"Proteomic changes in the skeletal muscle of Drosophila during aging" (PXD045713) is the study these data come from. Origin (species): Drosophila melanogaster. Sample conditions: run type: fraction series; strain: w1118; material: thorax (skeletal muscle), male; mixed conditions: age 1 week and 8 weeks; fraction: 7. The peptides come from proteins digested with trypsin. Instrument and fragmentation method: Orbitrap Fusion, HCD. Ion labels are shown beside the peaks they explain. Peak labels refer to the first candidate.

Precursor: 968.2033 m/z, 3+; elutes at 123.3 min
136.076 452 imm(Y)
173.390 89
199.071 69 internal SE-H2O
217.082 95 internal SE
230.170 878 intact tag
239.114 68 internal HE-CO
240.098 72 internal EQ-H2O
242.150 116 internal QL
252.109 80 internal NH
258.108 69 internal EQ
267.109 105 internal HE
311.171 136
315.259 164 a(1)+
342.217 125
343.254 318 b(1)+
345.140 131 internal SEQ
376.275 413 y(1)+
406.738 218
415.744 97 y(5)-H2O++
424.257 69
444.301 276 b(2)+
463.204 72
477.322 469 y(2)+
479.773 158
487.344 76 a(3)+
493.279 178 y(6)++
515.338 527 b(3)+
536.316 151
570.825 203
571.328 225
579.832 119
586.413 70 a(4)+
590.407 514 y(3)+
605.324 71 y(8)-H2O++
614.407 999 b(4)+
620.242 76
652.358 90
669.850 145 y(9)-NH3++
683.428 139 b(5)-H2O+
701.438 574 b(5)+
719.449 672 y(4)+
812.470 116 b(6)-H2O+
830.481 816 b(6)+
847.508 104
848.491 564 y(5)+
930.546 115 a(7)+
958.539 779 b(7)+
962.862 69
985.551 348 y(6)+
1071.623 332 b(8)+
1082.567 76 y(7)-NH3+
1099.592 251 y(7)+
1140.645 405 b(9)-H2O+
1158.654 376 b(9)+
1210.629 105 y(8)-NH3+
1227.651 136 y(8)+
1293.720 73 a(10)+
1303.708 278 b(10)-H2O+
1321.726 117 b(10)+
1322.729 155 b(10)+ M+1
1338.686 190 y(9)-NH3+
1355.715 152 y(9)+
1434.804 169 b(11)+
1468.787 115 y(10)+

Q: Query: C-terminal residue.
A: That is lysine (K).

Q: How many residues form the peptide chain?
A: Length: 21 residues.

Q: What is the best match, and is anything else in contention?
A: [TMT6plex]-LTAVSEQLSYIIQQNHEELTK[TMT6plex] (prob. 0.99)

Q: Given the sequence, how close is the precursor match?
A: The deviation from the calculated m/z of 968.2024 is +0.9 ppm.

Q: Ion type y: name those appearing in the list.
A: y1, y2, y3, y4, y5, y6, y7, y8, y9 and y10.